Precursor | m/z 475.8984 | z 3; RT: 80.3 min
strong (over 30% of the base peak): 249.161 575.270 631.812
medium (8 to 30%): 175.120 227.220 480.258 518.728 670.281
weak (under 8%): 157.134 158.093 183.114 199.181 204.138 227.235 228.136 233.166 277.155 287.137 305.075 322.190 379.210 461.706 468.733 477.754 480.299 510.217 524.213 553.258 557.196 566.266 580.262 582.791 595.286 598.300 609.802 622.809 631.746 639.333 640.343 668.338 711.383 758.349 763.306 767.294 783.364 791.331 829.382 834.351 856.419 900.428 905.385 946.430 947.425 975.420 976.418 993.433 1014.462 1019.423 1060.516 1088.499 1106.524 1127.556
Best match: no peptide assigned

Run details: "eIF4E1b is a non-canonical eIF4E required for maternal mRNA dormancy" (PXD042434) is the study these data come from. Sampled organism(s): Danio rerio. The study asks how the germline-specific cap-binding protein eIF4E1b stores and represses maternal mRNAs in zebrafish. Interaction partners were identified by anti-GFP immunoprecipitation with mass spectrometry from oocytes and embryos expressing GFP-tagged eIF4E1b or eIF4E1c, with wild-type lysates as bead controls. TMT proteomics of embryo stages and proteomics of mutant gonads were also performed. Anti-GFP agarose immunoprecipitation from oocyte or embryo lysates, on-bead tryptic digestion; nanoLC (PepMap C18, 120 min gradient) on Orbitrap Exploris 480 or Orbitrap Eclipse with FAIMS, data-dependent acquisition. Protein cleavage by trypsin. The technique used to fragment the peptides was HCD.